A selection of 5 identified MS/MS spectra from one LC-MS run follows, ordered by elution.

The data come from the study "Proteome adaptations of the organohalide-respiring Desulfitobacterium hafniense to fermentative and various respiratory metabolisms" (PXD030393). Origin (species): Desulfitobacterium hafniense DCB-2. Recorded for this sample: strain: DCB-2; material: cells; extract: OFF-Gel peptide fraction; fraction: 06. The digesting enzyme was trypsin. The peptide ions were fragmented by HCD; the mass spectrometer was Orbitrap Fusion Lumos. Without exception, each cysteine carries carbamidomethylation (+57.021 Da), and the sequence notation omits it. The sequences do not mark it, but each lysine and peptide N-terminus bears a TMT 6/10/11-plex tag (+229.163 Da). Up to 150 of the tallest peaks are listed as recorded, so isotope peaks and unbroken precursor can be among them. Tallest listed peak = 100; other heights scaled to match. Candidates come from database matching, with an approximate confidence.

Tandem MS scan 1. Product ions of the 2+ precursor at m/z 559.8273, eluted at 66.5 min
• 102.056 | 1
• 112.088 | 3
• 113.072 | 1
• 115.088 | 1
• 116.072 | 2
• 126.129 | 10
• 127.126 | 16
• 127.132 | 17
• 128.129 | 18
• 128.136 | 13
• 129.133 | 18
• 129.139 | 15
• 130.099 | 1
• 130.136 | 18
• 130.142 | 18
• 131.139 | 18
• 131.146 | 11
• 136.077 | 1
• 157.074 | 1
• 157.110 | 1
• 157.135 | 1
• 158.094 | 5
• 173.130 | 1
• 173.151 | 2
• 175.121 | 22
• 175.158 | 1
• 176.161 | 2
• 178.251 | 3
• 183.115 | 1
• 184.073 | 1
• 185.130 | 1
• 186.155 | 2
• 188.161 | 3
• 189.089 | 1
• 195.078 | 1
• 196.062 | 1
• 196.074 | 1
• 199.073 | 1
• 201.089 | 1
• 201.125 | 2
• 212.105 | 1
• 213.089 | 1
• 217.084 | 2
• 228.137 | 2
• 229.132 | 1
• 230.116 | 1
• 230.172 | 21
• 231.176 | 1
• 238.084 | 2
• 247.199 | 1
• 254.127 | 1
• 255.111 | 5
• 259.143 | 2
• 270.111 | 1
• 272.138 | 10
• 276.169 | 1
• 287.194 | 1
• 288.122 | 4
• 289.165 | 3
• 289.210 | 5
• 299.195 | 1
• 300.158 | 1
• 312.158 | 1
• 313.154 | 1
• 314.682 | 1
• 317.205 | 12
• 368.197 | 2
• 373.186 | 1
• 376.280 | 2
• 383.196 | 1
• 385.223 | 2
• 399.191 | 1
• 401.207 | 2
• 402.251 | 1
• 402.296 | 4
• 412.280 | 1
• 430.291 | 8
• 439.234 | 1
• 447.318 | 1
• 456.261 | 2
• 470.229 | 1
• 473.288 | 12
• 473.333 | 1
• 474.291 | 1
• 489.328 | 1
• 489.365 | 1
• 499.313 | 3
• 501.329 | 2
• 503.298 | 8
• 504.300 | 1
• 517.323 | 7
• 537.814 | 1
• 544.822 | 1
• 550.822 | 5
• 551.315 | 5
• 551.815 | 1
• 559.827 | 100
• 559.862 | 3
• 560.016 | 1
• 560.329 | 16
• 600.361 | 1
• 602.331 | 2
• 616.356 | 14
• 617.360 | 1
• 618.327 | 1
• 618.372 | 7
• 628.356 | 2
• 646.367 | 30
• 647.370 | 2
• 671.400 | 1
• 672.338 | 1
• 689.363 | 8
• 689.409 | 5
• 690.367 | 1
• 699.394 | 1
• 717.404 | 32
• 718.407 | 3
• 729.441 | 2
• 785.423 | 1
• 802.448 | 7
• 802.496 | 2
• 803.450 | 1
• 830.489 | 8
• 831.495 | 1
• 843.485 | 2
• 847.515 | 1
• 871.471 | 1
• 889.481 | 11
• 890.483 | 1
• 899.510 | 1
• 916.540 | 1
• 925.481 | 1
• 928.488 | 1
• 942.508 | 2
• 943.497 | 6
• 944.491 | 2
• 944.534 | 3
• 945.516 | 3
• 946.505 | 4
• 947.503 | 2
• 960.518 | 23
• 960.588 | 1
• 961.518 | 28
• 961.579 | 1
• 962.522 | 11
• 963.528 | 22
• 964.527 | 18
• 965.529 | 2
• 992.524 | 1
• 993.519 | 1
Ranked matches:
#1 SISEALNR [high]
Explained intensity: 71%
Fragment ions:
559.827,precursor(2+)
717.404,b5
646.367,b4
175.121,y1
230.172,intact tag
130.142,reporter
130.136,reporter
131.139,reporter
128.129,reporter
129.133,reporter
127.132,reporter
560.329,precursor(2+) M+1
127.126,reporter
129.139,reporter
128.136,reporter
473.288,y4
317.205,b1
131.146,reporter
272.138,y2-NH3
126.129,reporter
430.291,b2
830.489,b6
689.363,y6
802.448,y7
517.323,b3
618.372,a4
289.210,a1
158.094,y1-NH3
550.822,precursor-H2O(2+)
689.409,a5
551.315,precursor-NH3(2+)
402.296,a2
288.122,int. SEA
289.165,y2
944.534,b7
499.313,b3-H2O
112.088,R-NH3 immonium
718.407,b5 M+1
628.356,b4-H2O
647.370,b4 M+1
401.207,int. ISEA
602.331,y5
385.223,y3-NH3
456.261,y4-NH3
201.125,int. IS
228.137,int. LN
217.084,int. SE
802.496,a6
699.394,b5-H2O
489.328,a3
157.135,int. AL-CO
402.251,y3
672.338,y6-NH3
474.291,y4 M+1
102.056,E immonium
173.130,int. IS-CO
916.540,a7
185.130,int. AL
183.115,int. IS-H2O
803.450,y7 M+1
157.110,y1-H2O
199.073,int. SE-H2O
231.176,intact tag M+1
785.423,y7-NH3
551.815,precursor-NH3(2+) M+1
201.089,int. EA
189.089,int. SE-CO
690.367,y6 M+1
831.495,b6 M+1
412.280,b2-H2O
270.111,int. SEA-H2O

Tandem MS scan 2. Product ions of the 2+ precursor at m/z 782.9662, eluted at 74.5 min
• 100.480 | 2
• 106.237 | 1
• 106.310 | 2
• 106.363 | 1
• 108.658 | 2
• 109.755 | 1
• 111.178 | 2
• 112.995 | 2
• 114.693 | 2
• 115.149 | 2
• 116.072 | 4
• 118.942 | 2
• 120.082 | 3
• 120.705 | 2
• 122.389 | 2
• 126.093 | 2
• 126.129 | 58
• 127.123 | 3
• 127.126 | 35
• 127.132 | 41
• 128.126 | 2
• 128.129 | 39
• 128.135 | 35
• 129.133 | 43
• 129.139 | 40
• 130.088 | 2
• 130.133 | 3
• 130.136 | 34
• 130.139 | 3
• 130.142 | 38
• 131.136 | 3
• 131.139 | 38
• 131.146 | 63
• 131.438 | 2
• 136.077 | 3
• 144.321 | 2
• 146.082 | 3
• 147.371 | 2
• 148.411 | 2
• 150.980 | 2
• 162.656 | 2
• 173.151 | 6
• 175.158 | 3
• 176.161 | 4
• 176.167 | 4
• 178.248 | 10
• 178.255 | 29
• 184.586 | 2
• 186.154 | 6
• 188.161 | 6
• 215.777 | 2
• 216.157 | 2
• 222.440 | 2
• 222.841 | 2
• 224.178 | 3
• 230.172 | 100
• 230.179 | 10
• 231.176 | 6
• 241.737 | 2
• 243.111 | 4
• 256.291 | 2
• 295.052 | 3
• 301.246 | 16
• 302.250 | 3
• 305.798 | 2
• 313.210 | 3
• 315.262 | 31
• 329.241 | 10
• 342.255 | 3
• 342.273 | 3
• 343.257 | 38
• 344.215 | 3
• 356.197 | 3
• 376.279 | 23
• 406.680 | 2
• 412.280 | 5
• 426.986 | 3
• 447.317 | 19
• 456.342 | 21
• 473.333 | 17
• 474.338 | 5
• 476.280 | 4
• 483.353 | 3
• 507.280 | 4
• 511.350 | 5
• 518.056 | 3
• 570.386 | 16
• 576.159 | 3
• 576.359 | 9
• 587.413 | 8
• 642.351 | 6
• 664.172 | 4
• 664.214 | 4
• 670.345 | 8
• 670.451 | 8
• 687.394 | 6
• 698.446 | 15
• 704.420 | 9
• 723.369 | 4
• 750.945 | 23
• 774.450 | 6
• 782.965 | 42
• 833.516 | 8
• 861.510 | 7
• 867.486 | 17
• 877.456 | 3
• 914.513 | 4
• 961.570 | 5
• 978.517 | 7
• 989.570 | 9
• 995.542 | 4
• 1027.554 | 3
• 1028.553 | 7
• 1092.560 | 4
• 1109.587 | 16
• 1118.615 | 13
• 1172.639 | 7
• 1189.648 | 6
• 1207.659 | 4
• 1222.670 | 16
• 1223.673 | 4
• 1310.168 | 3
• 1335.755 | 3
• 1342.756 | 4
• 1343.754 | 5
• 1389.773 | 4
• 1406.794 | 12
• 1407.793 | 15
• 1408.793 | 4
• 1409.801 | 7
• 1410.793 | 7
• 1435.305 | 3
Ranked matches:
#1 IINQYQEAK [high]
Explained intensity: 70%
Fragment ions:
230.172,intact tag
131.146,reporter
126.129,reporter
129.133,reporter
782.965,precursor(2+)
127.132,reporter
129.139,reporter
128.129,reporter
131.139,reporter
130.142,reporter
343.257,b1
128.135,reporter
127.126,reporter
130.136,reporter
315.262,a1
376.279,y1
456.342,b2
447.317,y2
867.486,y5
1222.670,y8
1109.587,y7
570.386,b3
698.446,b4
1118.615,b7
704.420,y4
576.359,y3
989.570,b6
670.451,a4
833.516,a5
978.517,y6-NH3
861.510,b5
1189.648,b8
687.394,y4-NH3
774.450,precursor-NH3(2+)
231.176,intact tag M+1
961.570,a6
995.542,y6
1092.560,y7-NH3
1223.673,y8 M+1
136.077,Y immonium
356.197,int. INQ
131.136,reporter
130.139,reporter
130.133,reporter
127.123,reporter
128.126,reporter

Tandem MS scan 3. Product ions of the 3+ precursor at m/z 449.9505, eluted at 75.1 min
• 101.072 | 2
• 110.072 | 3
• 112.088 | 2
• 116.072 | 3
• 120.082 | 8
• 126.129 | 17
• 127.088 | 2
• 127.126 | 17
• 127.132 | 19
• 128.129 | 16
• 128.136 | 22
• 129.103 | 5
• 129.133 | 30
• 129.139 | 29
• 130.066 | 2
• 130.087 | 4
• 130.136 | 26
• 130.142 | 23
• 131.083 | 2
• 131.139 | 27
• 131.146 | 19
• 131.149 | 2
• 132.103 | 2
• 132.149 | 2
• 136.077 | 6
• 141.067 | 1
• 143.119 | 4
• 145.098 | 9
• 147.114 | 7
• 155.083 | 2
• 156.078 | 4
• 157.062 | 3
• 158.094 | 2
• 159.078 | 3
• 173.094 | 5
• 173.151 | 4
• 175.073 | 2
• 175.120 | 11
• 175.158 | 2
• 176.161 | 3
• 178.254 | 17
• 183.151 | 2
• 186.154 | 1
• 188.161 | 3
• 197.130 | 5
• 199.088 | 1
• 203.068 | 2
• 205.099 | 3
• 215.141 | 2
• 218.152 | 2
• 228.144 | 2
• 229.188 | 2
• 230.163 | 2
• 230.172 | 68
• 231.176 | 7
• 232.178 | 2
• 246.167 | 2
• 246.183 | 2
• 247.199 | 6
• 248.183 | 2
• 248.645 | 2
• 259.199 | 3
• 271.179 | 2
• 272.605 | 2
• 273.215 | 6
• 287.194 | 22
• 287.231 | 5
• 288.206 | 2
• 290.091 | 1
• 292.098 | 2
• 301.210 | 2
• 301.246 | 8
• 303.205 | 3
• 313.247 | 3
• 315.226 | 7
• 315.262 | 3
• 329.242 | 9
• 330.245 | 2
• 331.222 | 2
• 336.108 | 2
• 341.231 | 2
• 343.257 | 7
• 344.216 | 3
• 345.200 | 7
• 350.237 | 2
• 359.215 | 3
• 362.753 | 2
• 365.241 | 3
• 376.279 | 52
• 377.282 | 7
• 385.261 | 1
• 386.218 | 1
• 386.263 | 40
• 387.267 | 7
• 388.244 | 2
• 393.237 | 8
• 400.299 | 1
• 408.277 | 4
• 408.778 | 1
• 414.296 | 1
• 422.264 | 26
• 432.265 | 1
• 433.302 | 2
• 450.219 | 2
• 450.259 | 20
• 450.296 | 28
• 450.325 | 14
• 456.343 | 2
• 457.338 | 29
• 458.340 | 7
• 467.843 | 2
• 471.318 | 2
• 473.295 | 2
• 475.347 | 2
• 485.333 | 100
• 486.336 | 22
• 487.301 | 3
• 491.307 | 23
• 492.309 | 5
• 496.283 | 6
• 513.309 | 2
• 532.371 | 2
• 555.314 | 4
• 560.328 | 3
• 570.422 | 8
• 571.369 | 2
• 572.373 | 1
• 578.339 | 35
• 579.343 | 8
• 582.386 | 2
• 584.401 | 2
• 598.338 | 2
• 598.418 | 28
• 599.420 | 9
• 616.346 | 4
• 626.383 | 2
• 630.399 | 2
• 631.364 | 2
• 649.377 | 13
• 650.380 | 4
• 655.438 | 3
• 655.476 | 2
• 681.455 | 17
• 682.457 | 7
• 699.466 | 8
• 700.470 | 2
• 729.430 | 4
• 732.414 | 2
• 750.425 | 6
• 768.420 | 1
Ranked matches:
#1 VGVITASDK [high]
Explained intensity: 68%
Fragment ions:
485.333,b3
230.172,intact tag
376.279,y1
386.263,b2
578.339,y3
129.133,reporter
457.338,a3
129.139,reporter
598.418,b4
131.139,reporter
130.136,reporter
491.307,y2
130.142,reporter
128.136,reporter
486.336,b3 M+1
131.146,reporter
127.132,reporter
126.129,reporter
681.455,b5-H2O
127.126,reporter
128.129,reporter
649.377,y4
329.242,b1
599.420,b4 M+1
145.098,int. TA-CO
301.246,a1
579.343,y3 M+1
570.422,a4
699.466,b5
377.282,y1 M+1
387.267,b2 M+1
682.457,b5-H2O M+1
231.176,intact tag M+1
458.340,a3 M+1
750.425,y5
173.094,int. TA
197.130,int. IT-H2O
492.309,y2 M+1
650.380,y4 M+1
560.328,y3-H2O
159.078,int. AS
175.073,int. SD-CO
700.470,b5 M+1
215.141,int. IT
631.364,y4-H2O
131.149,reporter
232.178,intact tag M+2
155.083,int. TA-H2O
732.414,y5-H2O
330.245,b1 M+1
203.068,int. SD
132.149,reporter M+1
131.083,int. AS-CO
473.295,y2-H2O
141.067,int. AS-H2O

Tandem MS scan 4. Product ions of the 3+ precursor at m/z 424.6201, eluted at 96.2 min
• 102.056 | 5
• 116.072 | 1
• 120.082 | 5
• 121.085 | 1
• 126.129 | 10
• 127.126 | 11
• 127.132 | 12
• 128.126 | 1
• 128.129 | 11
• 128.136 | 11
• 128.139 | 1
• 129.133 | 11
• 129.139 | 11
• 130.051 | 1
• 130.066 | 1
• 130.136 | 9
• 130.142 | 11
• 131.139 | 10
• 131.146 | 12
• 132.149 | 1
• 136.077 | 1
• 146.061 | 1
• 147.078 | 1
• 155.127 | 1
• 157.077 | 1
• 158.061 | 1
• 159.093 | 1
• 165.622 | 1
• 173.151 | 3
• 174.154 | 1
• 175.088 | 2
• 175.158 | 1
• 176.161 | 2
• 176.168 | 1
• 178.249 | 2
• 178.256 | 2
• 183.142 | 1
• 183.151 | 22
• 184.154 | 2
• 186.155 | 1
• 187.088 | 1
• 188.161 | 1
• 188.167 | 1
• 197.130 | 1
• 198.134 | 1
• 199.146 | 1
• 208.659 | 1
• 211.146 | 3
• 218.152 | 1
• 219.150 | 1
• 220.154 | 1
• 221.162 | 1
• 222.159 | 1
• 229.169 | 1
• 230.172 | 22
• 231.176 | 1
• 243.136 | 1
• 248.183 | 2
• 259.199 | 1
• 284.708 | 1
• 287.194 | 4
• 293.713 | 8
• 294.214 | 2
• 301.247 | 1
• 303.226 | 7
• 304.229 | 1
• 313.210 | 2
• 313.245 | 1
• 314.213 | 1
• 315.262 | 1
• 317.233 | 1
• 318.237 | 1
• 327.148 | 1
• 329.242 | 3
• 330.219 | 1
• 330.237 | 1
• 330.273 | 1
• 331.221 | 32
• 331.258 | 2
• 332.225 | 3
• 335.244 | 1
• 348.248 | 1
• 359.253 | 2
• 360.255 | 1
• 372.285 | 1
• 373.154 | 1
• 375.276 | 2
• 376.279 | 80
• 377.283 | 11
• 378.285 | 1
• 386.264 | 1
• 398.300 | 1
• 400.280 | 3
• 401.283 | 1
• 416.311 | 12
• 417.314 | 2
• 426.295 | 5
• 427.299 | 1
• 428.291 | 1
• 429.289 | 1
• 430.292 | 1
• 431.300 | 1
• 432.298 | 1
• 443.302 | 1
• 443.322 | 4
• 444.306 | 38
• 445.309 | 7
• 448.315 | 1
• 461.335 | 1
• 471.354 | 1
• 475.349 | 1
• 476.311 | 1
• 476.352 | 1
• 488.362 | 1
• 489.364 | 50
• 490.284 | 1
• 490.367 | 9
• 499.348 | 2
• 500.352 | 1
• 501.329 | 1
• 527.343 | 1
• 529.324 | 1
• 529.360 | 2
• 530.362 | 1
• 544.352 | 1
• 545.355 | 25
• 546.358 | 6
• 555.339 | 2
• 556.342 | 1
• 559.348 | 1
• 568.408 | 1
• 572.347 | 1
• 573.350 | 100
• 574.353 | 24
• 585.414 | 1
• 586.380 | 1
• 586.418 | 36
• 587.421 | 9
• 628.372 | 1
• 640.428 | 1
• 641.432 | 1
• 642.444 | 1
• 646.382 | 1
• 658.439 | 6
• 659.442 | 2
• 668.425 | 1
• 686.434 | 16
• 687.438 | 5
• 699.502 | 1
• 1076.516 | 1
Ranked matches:
#1 TIELPIK [fairly high]
Explained intensity: 88%
Fragment ions:
573.350,b3
376.279,y1
489.364,y2
444.306,b2
586.418,y3
331.221,b1
545.355,a3
574.353,b3 M+1
183.151,int. LP-CO
230.172,intact tag
686.434,b4
131.146,reporter
416.311,a2
127.132,reporter
377.283,y1 M+1
129.133,reporter
130.142,reporter
127.126,reporter
128.129,reporter
129.139,reporter
128.136,reporter
126.129,reporter
131.139,reporter
130.136,reporter
587.421,y3 M+1
490.367,y2 M+1
293.713,y3(2+)
303.226,a1
445.309,b2 M+1
658.439,a4
546.358,a3 M+1
687.438,b4 M+1
102.056,E immonium
426.295,b2-H2O
332.225,b1 M+1
211.146,int. LP
294.214,y3(2+) M+1
184.154,int. LP-CO M+1
417.314,a2 M+1
359.253,y1-NH3
555.339,b3-H2O
659.442,a4 M+1
231.176,intact tag M+1
378.285,y1 M+2
668.425,b4-H2O
568.408,y3-H2O
471.354,y2-H2O
556.342,b3-H2O M+1
427.299,b2-H2O M+1
699.502,y4
132.149,reporter M+1
128.126,reporter
304.229,a1 M+1
360.255,y1-NH3 M+1
128.139,reporter
243.136,int. IE

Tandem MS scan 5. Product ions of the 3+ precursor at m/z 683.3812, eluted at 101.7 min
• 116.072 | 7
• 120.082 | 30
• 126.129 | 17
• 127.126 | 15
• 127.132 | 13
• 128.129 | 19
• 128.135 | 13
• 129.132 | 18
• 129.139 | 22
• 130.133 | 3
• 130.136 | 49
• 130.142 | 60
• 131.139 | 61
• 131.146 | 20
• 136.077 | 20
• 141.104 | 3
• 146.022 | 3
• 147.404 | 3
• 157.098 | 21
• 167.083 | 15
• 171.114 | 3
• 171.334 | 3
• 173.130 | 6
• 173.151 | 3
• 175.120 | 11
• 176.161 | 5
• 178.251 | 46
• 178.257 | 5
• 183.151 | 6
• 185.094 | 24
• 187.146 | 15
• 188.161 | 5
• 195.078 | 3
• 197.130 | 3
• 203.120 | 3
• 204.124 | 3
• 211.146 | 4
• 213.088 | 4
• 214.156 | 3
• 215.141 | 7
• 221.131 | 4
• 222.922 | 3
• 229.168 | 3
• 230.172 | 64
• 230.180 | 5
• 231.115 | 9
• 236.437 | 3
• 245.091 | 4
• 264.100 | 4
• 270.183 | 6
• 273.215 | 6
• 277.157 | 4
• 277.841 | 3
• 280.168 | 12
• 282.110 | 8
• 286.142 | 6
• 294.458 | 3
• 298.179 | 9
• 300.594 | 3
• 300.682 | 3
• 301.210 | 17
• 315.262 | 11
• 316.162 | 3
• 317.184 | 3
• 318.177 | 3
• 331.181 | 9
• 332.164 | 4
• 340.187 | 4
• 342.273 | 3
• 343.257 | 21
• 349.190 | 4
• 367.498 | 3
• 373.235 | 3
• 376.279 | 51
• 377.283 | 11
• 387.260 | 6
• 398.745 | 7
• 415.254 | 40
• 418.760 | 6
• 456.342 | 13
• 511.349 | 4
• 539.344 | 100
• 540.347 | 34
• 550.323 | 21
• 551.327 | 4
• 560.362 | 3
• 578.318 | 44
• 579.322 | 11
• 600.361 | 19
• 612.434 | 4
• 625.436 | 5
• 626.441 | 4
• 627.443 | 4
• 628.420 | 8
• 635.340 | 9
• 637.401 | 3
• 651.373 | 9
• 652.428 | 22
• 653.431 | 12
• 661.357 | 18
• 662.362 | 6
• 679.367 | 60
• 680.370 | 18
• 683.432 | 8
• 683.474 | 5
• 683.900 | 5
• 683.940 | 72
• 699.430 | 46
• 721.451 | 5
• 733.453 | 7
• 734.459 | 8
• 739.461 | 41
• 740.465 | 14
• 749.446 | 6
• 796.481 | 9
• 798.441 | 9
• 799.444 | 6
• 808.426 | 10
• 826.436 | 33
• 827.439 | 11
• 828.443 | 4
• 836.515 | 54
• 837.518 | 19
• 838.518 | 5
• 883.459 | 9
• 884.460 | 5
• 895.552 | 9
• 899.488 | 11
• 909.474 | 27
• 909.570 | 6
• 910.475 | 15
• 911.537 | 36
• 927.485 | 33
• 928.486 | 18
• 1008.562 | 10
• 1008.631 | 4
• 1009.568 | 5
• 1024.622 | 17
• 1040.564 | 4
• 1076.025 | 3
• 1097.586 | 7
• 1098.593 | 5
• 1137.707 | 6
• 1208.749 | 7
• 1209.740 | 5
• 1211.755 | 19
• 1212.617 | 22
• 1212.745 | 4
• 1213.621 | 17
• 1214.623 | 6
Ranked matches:
#1 ANYTFTLGDPSIYK [high]
Explained intensity: 69%
Fragment ions:
539.344,y2
230.172,intact tag
131.139,reporter
679.367,b4
130.142,reporter
836.515,y5
376.279,y1
130.136,reporter
578.318,b3
739.461,y4
415.254,b2
540.347,y2 M+1
927.485,b6
826.436,b5
120.082,F immonium
909.474,b6-H2O
185.094,int. PS
652.428,y3
129.139,reporter
1212.617,b9
550.323,a3
157.098,int. PS-CO
136.077,Y immonium
131.146,reporter
837.518,y5 M+1
128.129,reporter
661.357,b4-H2O
928.486,b6 M+1
129.132,reporter
680.370,b4 M+1
126.129,reporter
301.210,b1
1213.621,b9 M+1
127.126,reporter
910.475,b6-H2O M+1
167.083,int. PS-H2O
187.146,int. TL-CO
740.465,y4 M+1
128.135,reporter
127.132,reporter
280.168,int. PSI-H2O
653.431,y3 M+1
899.488,a6
827.439,b5 M+1
579.322,b3 M+1
377.283,y1 M+1
1008.562,y7
808.426,b5-H2O
651.373,a4
798.441,a5
298.179,int. PSI
215.141,int. TL
1097.586,b8
799.444,a5 M+1
286.142,int. LGD
387.260,a2
662.362,b4-H2O M+1
418.760,y5(2+)
1214.623,b9 M+2
273.215,a1
1009.568,y7 M+1
721.451,y4-H2O
838.518,y5 M+2
1098.593,b8 M+1
551.327,a3 M+1
277.157,int. IY
1040.564,b7
213.088,int. DP
828.443,b5 M+2
197.130,int. TL-H2O
130.133,reporter
171.114,int. LG